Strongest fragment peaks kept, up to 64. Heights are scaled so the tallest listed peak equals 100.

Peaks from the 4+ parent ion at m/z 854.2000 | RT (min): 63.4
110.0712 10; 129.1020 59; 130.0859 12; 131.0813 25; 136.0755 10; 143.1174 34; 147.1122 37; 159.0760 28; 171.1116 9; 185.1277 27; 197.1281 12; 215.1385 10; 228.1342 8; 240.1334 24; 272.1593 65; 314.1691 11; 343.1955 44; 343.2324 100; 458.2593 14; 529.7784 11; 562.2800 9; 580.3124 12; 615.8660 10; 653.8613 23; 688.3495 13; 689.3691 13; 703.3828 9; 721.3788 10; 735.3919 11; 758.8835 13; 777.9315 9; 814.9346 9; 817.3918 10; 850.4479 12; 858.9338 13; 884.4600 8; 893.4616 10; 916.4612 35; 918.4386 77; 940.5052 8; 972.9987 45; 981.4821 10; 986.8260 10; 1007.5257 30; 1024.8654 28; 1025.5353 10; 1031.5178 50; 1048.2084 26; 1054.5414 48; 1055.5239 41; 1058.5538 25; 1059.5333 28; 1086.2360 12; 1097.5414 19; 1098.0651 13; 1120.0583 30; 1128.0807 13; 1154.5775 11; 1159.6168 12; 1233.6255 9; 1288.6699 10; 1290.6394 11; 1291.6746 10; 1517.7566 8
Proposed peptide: SALAINHKLNLMYIDSIDLEKITETEDPVK
Certainty: confident, 99%
Modified residues: none
Intensity explained: 70%
Backbone bonds with an ion: 20 of 29
Source protein: CTP synthase 2 (CTPS2, Q9NRF8)
Location: 324-353
Taxon: Homo sapiens
Residues the ladder does not order: S1-A2, N6-L9, N10-L11, S16-I17, D18-L19, T25-E26, P28-V29
Assignments:
| m/z | ion |
|---|---|
| 110.0712 | imm(H) |
| 129.1020 | y1-H2O |
| 130.0859 | y1-NH3 |
| 131.0813 | a2 |
| 136.0755 | imm(Y) |
| 147.1122 | y1 |
| 159.0760 | b2 |
| 185.1277 | int(AL) |
| 197.1281 | int(PV) |
| 215.1385 | int(IT) |
| 228.1342 | int(IN) |
| 272.1593 | b3 |
| 343.1955 | b4 |
| 343.2324 | y3 |
| 458.2593 | y4 |
| 580.3124 | y10^2 |
| 653.8613 | b12^2 |
| 688.3495 | y6 |
| 689.3691 | b7-H2O |
| 735.3919 | b13^2 |
| 758.8835 | y13^2 |
| 817.3918 | y7 |
| 850.4479 | y15-NH3^2 |
| 858.9338 | y15^2 |
| 884.4600 | b16-NH3^2 |
| 916.4612 | y16^2 |
| 918.4386 | y8 |
| 940.5052 | b17-H2O^2 |
| 972.9987 | y17^2 |
| 986.8260 | y25^3 |
| 1031.5178 | y9 |
| 1048.2084 | y27^3 |
| 1054.5414 | y18^2 |
| 1120.0583 | y19^2 |
| 1128.0807 | b20^2 |
| 1159.6168 | y10 |
| 1233.6255 | y21^2 |
| 1288.6699 | y11 |

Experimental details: The sample was prepared from Homo sapiens. Fragmentation used: HCD.